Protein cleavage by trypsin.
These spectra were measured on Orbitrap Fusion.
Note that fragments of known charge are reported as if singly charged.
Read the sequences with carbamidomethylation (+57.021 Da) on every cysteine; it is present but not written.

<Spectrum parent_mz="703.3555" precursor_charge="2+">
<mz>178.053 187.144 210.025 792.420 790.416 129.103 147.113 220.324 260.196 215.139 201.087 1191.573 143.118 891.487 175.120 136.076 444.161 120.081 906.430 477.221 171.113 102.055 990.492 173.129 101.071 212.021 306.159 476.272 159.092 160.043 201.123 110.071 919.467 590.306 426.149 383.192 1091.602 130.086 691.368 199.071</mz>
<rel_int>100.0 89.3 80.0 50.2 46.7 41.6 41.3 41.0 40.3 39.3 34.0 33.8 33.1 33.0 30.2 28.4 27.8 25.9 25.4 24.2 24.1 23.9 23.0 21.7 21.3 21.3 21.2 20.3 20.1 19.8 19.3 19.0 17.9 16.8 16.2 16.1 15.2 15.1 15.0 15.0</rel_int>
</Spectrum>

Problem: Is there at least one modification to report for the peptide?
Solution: None.

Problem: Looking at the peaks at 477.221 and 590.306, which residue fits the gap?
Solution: Here the gap is 113.085, a match for leucine or isoleucine (L/I) with its residue mass of 113.084.

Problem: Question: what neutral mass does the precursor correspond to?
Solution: The value is 1404.696 Da, the product of (m/z − 1.00728) and 2.

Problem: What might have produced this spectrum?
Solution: TLSNAESLLAACR
Certainty: very strong
Runners-up: none found

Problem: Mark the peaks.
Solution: 175.120 = y1 | 477.221 = y4 | 590.306 = y5 | 790.416 = y7 | 919.467 = y8 | 990.492 = y9 | 1191.573 = y11 | 215.139 = b2 | 187.144 = a2 | 102.055 = immonium E

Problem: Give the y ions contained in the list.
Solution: y1, y4, y5, y7, y8, y9 and y11.

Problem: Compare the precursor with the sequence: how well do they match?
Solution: The theoretical value, m/z 703.3588, yields a relative error of -4.7 ppm.

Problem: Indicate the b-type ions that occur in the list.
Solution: b2.

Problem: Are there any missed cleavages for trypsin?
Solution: Missed cleavages: none.